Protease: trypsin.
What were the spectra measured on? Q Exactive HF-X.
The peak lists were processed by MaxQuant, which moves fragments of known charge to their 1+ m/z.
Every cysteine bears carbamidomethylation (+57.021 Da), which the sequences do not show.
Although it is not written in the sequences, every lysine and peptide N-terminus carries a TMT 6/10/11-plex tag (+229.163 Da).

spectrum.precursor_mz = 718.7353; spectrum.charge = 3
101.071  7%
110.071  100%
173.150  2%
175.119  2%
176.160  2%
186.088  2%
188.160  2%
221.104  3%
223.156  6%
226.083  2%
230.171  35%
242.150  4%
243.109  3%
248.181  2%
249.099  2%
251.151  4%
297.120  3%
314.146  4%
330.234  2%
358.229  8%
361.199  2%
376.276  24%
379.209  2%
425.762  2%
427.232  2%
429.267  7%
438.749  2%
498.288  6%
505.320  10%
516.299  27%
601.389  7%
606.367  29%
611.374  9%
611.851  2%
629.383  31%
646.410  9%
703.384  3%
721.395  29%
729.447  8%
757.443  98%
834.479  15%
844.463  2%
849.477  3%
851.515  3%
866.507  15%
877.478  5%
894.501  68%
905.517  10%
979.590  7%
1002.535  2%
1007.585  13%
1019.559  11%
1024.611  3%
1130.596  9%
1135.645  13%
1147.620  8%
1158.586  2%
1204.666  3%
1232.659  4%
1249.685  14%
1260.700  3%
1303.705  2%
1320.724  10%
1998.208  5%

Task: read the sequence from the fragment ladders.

The precursor, m/z 718.7353 with charge state 3+, has neutral mass 2153.184 Da.

Starting from water plus a proton (19.018), the y series reads from the C-terminus:
y1 376.276: +357.258 = K(+229.16)
y2 505.320: +129.044 = E
y3 606.367: +101.047 = T
y4 721.395: +115.028 = D
y5 834.479: +113.084 = L/I
y6 905.517: +71.038 = A
y7 1019.559: +114.042 = N
y8 1147.620: +128.061 = Q
y9 1260.700: +113.080 = L/I
How far from the last y ion to MH+? 893.49 = an unread stretch

Beginning at a proton (1.007), read the b ions from the N-terminus:
b1 358.229: +357.222 = Q with the terminal +229.16
b2 429.267: +71.038 = A
b3 516.299: +87.032 = S
b4 629.383: +113.084 = L/I
b5 757.443: +128.060 = Q
b6 894.501: +137.058 = H
b7 1007.585: +113.084 = L/I
b8 1135.645: +128.060 = Q
b9 1249.685: +114.040 = N
b10 1320.724: +71.039 = A

QASIQHIQNAIDTEK matches; calculated mass 2153.185 Da. Telling L from I takes more than these masses.

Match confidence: 0.99
Fragment annotation:
- 101.071: immonium Q
- 110.071: immonium H
- 186.088: internal NA
- 223.156: internal HI-CO
- 230.171: whole tag
- 242.150: internal IQ
- 243.109: internal QN
- 251.151: internal HI
- 314.146: internal QNA
- 330.234: a1
- 358.229: b1
- 361.199: y4 2+
- 376.276: y1
- 379.209: internal IQH
- 427.232: internal IQNA
- 429.267: b2
- 438.749: b6-H2O 2+
- 498.288: b3-H2O
- 505.320: y2
- 516.299: b3
- 601.389: a4
- 606.367: y3
- 611.374: b4-H2O
- 629.383: b4
- 703.384: y4-H2O
- 721.395: y4
- 729.447: a5
- 757.443: b5
- 834.479: y5
- 866.507: a6
- 877.478: b6-NH3
- 894.501: b6
- 905.517: y6
- 979.590: a7
- 1002.535: y7-NH3
- 1007.585: b7
- 1019.559: y7
- 1130.596: y8-NH3
- 1135.645: b8
- 1147.620: y8
- 1232.659: b9-NH3
- 1249.685: b9
- 1260.700: y9
- 1303.705: b10-NH3
- 1320.724: b10